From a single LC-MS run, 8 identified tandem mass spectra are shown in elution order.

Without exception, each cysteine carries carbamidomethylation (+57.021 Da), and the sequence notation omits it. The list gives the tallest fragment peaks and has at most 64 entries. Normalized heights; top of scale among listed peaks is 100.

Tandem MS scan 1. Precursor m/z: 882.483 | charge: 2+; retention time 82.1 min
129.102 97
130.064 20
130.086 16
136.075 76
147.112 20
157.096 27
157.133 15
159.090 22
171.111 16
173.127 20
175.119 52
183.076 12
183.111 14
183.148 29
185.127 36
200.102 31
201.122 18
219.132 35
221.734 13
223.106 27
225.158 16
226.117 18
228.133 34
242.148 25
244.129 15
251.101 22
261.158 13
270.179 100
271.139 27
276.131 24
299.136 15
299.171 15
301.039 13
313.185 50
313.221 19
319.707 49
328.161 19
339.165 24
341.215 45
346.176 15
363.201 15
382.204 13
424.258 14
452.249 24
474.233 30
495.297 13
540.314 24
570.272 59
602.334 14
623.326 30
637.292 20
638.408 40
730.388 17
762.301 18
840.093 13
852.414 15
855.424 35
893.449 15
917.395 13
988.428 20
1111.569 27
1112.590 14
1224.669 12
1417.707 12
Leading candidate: GVLAQAIGAKPTFQYSI, probability 99%
Organism: Nitrospira moscoviensis
What each peak is:
129.102 97 a2
130.064 20 ?
130.086 16 ?
136.075 76 immonium Y
147.112 20 ?
157.096 27 b2
157.133 15 ?
159.090 22 ?
171.111 16 ?
173.127 20 ?
175.119 52 ?
183.076 12 ?
183.111 14 ?
183.148 29 ?
185.127 36 ?
200.102 31 ?
201.122 18 y2-H2O
219.132 35 y2
221.734 13 ?
223.106 27 ?
225.158 16 ?
226.117 18 ?
228.133 34 ?
242.148 25 int AIG
244.129 15 ?
251.101 22 ?
261.158 13 ?
270.179 100 b3
271.139 27 int AQA
276.131 24 ?
299.136 15 ?
299.171 15 ?
301.039 13 ?
313.185 50 int LAQ
313.221 19 a4
319.707 49 ?
328.161 19 int PTF-H2O
339.165 24 ?
341.215 45 b4
346.176 15 int PTF
363.201 15 ?
382.204 13 ?
424.258 14 ?
452.249 24 b5-NH3
474.233 30 int PTFQ
495.297 13 b11-NH3^2
540.314 24 b6
570.272 59 ?
602.334 14 ?
623.326 30 ?
637.292 20 int PTFQY
638.408 40 ?
730.388 17 ?
762.301 18 ?
840.093 13 ?
852.414 15 ?
855.424 35 y7
893.449 15 ?
917.395 13 ?
988.428 20 ?
1111.569 27 y10
1112.590 14 ?
1224.669 12 y11
1417.707 12 ?

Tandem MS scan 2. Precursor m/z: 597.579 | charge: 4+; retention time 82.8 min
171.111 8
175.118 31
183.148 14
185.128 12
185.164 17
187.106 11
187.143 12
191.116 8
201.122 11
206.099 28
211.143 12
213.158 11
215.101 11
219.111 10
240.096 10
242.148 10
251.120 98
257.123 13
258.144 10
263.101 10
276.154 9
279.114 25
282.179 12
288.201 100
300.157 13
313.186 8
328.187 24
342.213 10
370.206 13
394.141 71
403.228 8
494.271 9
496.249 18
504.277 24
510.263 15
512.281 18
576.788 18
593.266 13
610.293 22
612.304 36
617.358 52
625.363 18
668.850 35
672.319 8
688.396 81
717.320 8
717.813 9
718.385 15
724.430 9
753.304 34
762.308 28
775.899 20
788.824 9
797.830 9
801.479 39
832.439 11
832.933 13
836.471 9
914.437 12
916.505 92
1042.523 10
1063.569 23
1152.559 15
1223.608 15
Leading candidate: AALGAGAIVIDVLASNDGRLPHEK, probability 99%
Organism: Nitrospira moscoviensis
What each peak is:
171.111 8 ?
175.118 31 ?
183.148 14 ?
185.128 12 ?
185.164 17 ?
187.106 11 ?
187.143 12 ?
191.116 8 ?
201.122 11 ?
206.099 28 ?
211.143 12 ?
213.158 11 ?
215.101 11 ?
219.111 10 ?
240.096 10 ?
242.148 10 ?
251.120 98 ?
257.123 13 ?
258.144 10 y2-H2O
263.101 10 ?
276.154 9 y2
279.114 25 ?
282.179 12 ?
288.201 100 ?
300.157 13 ?
313.186 8 b4
328.187 24 ?
342.213 10 ?
370.206 13 ?
394.141 71 ?
403.228 8 ?
494.271 9 b7-H2O
496.249 18 ?
504.277 24 ?
510.263 15 y4
512.281 18 b7
576.788 18 y10^2
593.266 13 ?
610.293 22 ?
612.304 36 y11^2
617.358 52 ?
625.363 18 b8
668.850 35 y12^2
672.319 8 ?
688.396 81 ?
717.320 8 ?
717.813 9 ?
718.385 15 y13^2
724.430 9 b9
753.304 34 ?
762.308 28 ?
775.899 20 y14^2
788.824 9 ?
797.830 9 ?
801.479 39 ?
832.439 11 y15^2
832.933 13 ?
836.471 9 y7
914.437 12 ?
916.505 92 ?
1042.523 10 ?
1063.569 23 ?
1152.559 15 y10
1223.608 15 y11

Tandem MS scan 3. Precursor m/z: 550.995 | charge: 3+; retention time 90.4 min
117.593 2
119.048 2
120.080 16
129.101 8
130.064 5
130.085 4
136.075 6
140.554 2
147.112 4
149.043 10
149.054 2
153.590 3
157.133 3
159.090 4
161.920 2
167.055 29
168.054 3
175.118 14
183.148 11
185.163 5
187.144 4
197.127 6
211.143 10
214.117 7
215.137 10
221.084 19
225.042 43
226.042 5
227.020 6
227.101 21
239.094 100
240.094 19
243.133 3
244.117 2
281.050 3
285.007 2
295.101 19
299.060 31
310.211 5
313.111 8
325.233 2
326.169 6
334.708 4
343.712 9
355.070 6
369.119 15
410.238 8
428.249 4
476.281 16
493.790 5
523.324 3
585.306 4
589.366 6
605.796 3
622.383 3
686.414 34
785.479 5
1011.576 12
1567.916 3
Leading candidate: GGVITLVPEVPLTSLR, probability 99%
Organism: Nitrospira moscoviensis
What each peak is:
117.593 2 ?
119.048 2 ?
120.080 16 ?
129.101 8 ?
130.064 5 ?
130.085 4 ?
136.075 6 ?
140.554 2 ?
147.112 4 ?
149.043 10 ?
149.054 2 ?
153.590 3 ?
157.133 3 ?
159.090 4 ?
161.920 2 ?
167.055 29 ?
168.054 3 ?
175.118 14 y1
183.148 11 ?
185.163 5 ?
187.144 4 ?
197.127 6 ?
211.143 10 ?
214.117 7 b3
215.137 10 ?
221.084 19 ?
225.042 43 ?
226.042 5 ?
227.020 6 ?
227.101 21 ?
239.094 100 ?
240.094 19 ?
243.133 3 ?
244.117 2 ?
281.050 3 ?
285.007 2 ?
295.101 19 ?
299.060 31 ?
310.211 5 int LVP
313.111 8 ?
325.233 2 ?
326.169 6 int VPE
334.708 4 y6-H2O^2
343.712 9 y6^2
355.070 6 ?
369.119 15 ?
410.238 8 b5-H2O
428.249 4 b5
476.281 16 y4
493.790 5 ?
523.324 3 b6-H2O
585.306 4 ?
589.366 6 y5
605.796 3 ?
622.383 3 b7-H2O
686.414 34 y6
785.479 5 y7
1011.576 12 y9
1567.916 3 ?

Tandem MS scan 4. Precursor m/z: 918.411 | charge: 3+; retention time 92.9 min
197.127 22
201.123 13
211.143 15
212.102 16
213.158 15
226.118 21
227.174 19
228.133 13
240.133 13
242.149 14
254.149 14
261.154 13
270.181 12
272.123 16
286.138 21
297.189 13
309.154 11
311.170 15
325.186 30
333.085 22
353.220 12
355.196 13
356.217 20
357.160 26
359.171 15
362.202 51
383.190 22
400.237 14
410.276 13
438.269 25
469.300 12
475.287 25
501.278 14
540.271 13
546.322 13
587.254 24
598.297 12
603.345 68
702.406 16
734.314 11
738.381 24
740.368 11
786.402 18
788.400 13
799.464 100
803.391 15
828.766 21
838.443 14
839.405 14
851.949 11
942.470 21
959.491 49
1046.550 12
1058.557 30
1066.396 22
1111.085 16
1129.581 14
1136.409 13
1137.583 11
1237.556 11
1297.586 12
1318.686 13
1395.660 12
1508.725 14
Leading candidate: GDLPLSCEFCGDCLAVCPVGAITNK, probability 90%
Organism: Nitrospira moscoviensis
What each peak is:
197.127 22 ?
201.123 13 ?
211.143 15 ?
212.102 16 ?
213.158 15 ?
226.118 21 ?
227.174 19 ?
228.133 13 int VGA
240.133 13 ?
242.149 14 int GAI
254.149 14 int PVG
261.154 13 y2
270.181 12 ?
272.123 16 ?
286.138 21 b3
297.189 13 ?
309.154 11 ?
311.170 15 ?
325.186 30 int PVGA
333.085 22 int CGD
353.220 12 ?
355.196 13 a4
356.217 20 ?
357.160 26 int VCP
359.171 15 ?
362.202 51 y3
383.190 22 b4
400.237 14 y8^2
410.276 13 ?
438.269 25 int PVGAI
469.300 12 ?
475.287 25 y4
501.278 14 ?
540.271 13 ?
546.322 13 y5
587.254 24 ?
598.297 12 ?
603.345 68 y6
702.406 16 y7
734.314 11 int PLSCEF
738.381 24 ?
740.368 11 ?
786.402 18 ?
788.400 13 ?
799.464 100 y8
803.391 15 ?
828.766 21 ?
838.443 14 ?
839.405 14 ?
851.949 11 ?
942.470 21 y9-NH3
959.491 49 y9
1046.550 12 ?
1058.557 30 y10
1066.396 22 ?
1111.085 16 ?
1129.581 14 ?
1136.409 13 ?
1137.583 11 ?
1237.556 11 ?
1297.586 12 ?
1318.686 13 ?
1395.660 12 ?
1508.725 14 ?

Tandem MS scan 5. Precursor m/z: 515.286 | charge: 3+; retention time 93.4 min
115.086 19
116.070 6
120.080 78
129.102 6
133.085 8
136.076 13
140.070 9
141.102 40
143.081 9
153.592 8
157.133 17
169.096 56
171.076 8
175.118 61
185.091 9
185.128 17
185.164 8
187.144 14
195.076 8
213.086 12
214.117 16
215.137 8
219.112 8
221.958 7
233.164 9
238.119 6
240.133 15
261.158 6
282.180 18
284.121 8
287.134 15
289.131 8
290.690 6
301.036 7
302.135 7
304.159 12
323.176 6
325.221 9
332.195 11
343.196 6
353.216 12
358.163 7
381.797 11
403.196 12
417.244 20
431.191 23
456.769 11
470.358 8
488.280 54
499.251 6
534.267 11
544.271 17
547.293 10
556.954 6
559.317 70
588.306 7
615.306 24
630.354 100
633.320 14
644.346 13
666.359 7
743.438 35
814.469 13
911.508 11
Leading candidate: ETAFLAPAIAAALER, probability 99%
Organism: Nitrospira moscoviensis
What each peak is:
115.086 19 int AA-CO
116.070 6 ?
120.080 78 immonium F
129.102 6 ?
133.085 8 ?
136.076 13 ?
140.070 9 ?
141.102 40 int AP-CO
143.081 9 int AA
153.592 8 ?
157.133 17 int LA-CO
169.096 56 int AP
171.076 8 ?
175.118 61 y1
185.091 9 ?
185.128 17 int LA
185.164 8 ?
187.144 14 ?
195.076 8 ?
213.086 12 b2-H2O
214.117 16 int AAA
215.137 8 ?
219.112 8 int AF
221.958 7 ?
233.164 9 int FL-CO
238.119 6 ?
240.133 15 int APA
261.158 6 int FL
282.180 18 int LAP
284.121 8 b3-H2O
287.134 15 y2-NH3
289.131 8 ?
290.690 6 ?
301.036 7 ?
302.135 7 b3
304.159 12 y2
323.176 6 ?
325.221 9 ?
332.195 11 int AFL
343.196 6 ?
353.216 12 int LAPA
358.163 7 ?
381.797 11 ?
403.196 12 ?
417.244 20 y3
431.191 23 b4-H2O
456.769 11 ?
470.358 8 ?
488.280 54 y4
499.251 6 ?
534.267 11 ?
544.271 17 b5-H2O
547.293 10 ?
556.954 6 ?
559.317 70 y5
588.306 7 ?
615.306 24 b6-H2O
630.354 100 y6
633.320 14 b6
644.346 13 ?
666.359 7 ?
743.438 35 y7
814.469 13 y8
911.508 11 ?

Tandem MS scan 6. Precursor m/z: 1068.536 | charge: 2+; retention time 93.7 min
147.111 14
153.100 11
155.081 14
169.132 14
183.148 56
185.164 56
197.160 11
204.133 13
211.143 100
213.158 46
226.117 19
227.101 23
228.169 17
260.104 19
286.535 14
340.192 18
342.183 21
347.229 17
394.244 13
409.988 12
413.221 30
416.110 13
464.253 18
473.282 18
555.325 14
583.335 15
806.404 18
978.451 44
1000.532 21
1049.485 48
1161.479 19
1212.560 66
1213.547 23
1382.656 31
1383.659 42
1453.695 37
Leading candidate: VLEPLMAGIYAGDAEQMSLK, probability 90%
Organism: Nitrospira moscoviensis
What each peak is:
147.111 14 y1
153.100 11 ?
155.081 14 ?
169.132 14 ?
183.148 56 ?
185.164 56 a2
197.160 11 ?
204.133 13 ?
211.143 100 ?
213.158 46 b2
226.117 19 ?
227.101 23 ?
228.169 17 ?
260.104 19 int MAG
286.535 14 ?
340.192 18 ?
342.183 21 int PLM
347.229 17 y3
394.244 13 ?
409.988 12 ?
413.221 30 int PLMA
416.110 13 ?
464.253 18 ?
473.282 18 ?
555.325 14 ?
583.335 15 ?
806.404 18 y7
978.451 44 y9
1000.532 21 ?
1049.485 48 y10
1161.479 19 ?
1212.560 66 y11
1213.547 23 ?
1382.656 31 y13
1383.659 42 y13 iso1
1453.695 37 y14

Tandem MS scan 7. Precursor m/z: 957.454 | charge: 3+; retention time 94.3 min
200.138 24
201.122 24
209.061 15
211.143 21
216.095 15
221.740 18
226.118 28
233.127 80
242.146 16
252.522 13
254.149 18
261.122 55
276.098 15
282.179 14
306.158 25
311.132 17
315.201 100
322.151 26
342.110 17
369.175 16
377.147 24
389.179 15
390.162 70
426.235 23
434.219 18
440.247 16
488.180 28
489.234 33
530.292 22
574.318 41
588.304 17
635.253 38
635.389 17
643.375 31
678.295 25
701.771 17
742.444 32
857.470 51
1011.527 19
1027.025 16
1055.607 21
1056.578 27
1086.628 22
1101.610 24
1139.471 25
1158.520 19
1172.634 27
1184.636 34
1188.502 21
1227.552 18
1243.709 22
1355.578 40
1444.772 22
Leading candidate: ETM[+15.9949]QFFDKYGYPYEVVDVLSQPAK, probability 90%
Organism: Nitrospira moscoviensis
What each peak is:
200.138 24 y2-H2O
201.122 24 y2-NH3
209.061 15 ?
211.143 21 ?
216.095 15 ?
221.740 18 ?
226.118 28 ?
233.127 80 ?
242.146 16 ?
252.522 13 ?
254.149 18 ?
261.122 55 ?
276.098 15 ?
282.179 14 ?
306.158 25 ?
311.132 17 ?
315.201 100 y3
322.151 26 ?
342.110 17 ?
369.175 16 ?
377.147 24 int TM[+15.9949]Q
389.179 15 ?
390.162 70 int PYE
426.235 23 y4-NH3
434.219 18 ?
440.247 16 ?
488.180 28 b4-H2O
489.234 33 int PYEV
530.292 22 y5
574.318 41 ?
588.304 17 int PYEVV
635.253 38 b5-H2O
635.389 17 ?
643.375 31 y6
678.295 25 ?
701.771 17 ?
742.444 32 y7
857.470 51 y8
1011.527 19 ?
1027.025 16 ?
1055.607 21 y10
1056.578 27 ?
1086.628 22 ?
1101.610 24 ?
1139.471 25 ?
1158.520 19 ?
1172.634 27 ?
1184.636 34 ?
1188.502 21 b9-H2O
1227.552 18 ?
1243.709 22 ?
1355.578 40 ?
1444.772 22 y13

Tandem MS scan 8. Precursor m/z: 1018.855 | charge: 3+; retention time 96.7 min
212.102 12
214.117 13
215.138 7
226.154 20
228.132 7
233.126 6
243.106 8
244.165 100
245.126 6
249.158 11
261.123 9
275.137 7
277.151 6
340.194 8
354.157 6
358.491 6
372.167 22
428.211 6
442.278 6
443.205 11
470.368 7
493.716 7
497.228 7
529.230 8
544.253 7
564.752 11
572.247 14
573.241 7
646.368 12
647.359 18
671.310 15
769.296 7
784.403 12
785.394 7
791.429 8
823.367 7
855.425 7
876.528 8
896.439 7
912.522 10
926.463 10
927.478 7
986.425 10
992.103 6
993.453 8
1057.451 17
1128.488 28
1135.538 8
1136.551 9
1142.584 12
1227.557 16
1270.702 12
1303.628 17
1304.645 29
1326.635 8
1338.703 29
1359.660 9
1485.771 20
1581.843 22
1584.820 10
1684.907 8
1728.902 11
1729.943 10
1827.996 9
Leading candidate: YAHAEVEDAAAVVFPVDDVFRPLIADPK, probability 90%
Organism: Nitrospira moscoviensis
What each peak is:
212.102 12 ?
214.117 13 int AAA
215.138 7 ?
226.154 20 y2-H2O
228.132 7 ?
233.126 6 ?
243.106 8 ?
244.165 100 y2
245.126 6 int FP
249.158 11 ?
261.123 9 ?
275.137 7 ?
277.151 6 ?
340.194 8 ?
354.157 6 b3-H2O
358.491 6 ?
372.167 22 b3
428.211 6 ?
442.278 6 ?
443.205 11 b4
470.368 7 ?
493.716 7 b9^2
497.228 7 ?
529.230 8 b10^2
544.253 7 ?
564.752 11 b11^2
572.247 14 b5
573.241 7 ?
646.368 12 ?
647.359 18 ?
671.310 15 b6
769.296 7 ?
784.403 12 ?
785.394 7 ?
791.429 8 y14^2
823.367 7 ?
855.425 7 ?
876.528 8 ?
896.439 7 ?
912.522 10 ?
926.463 10 ?
927.478 7 ?
986.425 10 b9
992.103 6 ?
993.453 8 ?
1057.451 17 b10
1128.488 28 b11
1135.538 8 ?
1136.551 9 ?
1142.584 12 ?
1227.557 16 b12
1270.702 12 y11
1303.628 17 ?
1304.645 29 b24-NH3^2
1326.635 8 b13
1338.703 29 ?
1359.660 9 ?
1485.771 20 ?
1581.843 22 y14
1584.820 10 ?
1684.907 8 ?
1728.902 11 y15
1729.943 10 ?
1827.996 9 y16

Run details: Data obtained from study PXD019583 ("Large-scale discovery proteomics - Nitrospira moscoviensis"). This one is from Nitrospira moscoviensis. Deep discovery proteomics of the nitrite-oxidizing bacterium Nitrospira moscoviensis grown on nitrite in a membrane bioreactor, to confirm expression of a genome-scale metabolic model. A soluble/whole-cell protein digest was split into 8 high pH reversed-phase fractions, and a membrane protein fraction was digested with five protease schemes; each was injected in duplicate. Conditions of this sample: run type: fraction series; strain: M-1; genome: NZ_CP011801.1; material: cells; medium: NOB mineral salts medium with nitrite; setting: membrane bioreactor, steady state; extract: soluble protein fraction, high pH reversed-phase fractionated; fraction: high pH fraction 6. Proteins were subjected to digestion with trypsin. The experiment used Q Exactive as its mass spectrometer.